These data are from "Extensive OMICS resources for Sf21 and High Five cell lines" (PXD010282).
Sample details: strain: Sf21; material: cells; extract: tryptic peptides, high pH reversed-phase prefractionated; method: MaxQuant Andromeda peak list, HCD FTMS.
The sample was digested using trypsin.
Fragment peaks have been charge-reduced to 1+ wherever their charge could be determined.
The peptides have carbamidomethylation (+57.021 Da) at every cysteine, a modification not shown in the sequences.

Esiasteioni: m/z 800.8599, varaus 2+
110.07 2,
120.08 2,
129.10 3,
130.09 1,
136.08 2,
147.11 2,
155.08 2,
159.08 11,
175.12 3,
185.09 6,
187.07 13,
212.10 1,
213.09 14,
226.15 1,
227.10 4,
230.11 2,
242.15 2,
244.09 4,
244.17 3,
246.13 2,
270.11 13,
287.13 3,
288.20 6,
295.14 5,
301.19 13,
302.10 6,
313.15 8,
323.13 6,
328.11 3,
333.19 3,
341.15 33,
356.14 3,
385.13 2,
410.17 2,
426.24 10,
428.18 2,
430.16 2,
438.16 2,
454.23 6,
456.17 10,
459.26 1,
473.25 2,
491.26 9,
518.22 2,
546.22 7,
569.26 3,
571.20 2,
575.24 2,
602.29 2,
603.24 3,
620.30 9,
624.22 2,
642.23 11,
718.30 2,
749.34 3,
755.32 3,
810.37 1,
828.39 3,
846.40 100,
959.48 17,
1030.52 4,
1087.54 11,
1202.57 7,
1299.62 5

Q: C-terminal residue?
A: Lysine, i.e. K.

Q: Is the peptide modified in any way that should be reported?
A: Yes, report oxidation to kynurenine on W12.

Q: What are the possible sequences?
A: DADPDGAIPEEW[Trp->Kynurenin]GPK (fairly confident, 90%)

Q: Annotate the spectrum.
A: 129.10 is y1-H2O; 130.09 is y1-NH3; 147.11 is y1; 155.08 is internal-GP; 159.08 is a2; 185.09 is internal-DP-CO; 187.07 is b2; 213.09 is internal-DP; 226.15 is y2-H2O; 227.10 is internal-PE; 242.15 is internal-GAI; 244.09 is internal-DGA; 244.17 is y2; 270.11 is internal-PDG; 301.19 is y3; 302.10 is b3; 328.11 is internal-DPD; 341.15 is internal-PDGA; 356.14 is internal-PEE; 385.13 is internal-DPDG; 454.23 is internal-PDGAI; 473.25 is y4-H2O; 491.26 is y4; 546.22 is internal-PEEW[Trp->Kynurenin]; 571.20 is b6; 602.29 is y5-H2O; 620.30 is y5; 624.22 is b7-H2O; 642.23 is b7; 749.34 is y6; 755.32 is b8; 828.39 is y7-H2O; 846.40 is y7; 959.48 is y8; 1030.52 is y9; 1087.54 is y10; 1202.57 is y11; 1299.62 is y12